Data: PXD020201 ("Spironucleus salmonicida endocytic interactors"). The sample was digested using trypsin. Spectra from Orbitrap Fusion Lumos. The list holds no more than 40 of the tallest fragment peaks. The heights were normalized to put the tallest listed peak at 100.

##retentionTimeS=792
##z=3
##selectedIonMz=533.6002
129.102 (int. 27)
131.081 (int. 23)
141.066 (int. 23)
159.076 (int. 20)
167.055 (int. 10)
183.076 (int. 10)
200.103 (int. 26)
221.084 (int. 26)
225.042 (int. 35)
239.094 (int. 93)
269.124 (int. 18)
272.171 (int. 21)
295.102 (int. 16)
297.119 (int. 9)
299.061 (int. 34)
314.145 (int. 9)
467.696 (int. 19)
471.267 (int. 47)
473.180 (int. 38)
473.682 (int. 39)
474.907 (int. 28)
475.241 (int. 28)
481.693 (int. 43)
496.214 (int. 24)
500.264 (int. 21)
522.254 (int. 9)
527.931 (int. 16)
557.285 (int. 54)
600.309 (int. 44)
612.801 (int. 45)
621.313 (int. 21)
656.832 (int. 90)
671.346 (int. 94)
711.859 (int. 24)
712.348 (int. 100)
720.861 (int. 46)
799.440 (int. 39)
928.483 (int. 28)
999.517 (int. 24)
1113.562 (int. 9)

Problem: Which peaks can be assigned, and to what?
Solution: y2 +PR 272.171; y4 +AQ 471.267; y5 +E 600.309; y6 +A 671.346; y7 +K 799.440; y8 +E 928.483; y9 +A 999.517; y9^2 500.264; y10 +N 1113.562; y10^2 557.285; y11^2 +Q 621.313; y12^2 +A 656.832; y13^2 +Q 720.861; b2 +GT 159.076; y11-17^2 612.801; y13-18^2 711.859; y13-17^2 712.348; b2-18 141.066; b3-18 269.124; a2 131.081; int. QA 200.103; int. AQN 314.145

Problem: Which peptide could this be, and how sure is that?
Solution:
- GTQAQNAEKAEAQPR, probability 99%

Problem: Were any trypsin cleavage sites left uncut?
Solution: 1, namely after K9.

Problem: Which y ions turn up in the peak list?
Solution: y2, y4, y5, y6, y7, y8, y9, y10, y11, y12 and y13.

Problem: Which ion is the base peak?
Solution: That peak, m/z 712.348, is y13-17^2: the last 13 residues (QAQNAEKAEAQPR), charge 2+ after loss of ammonia.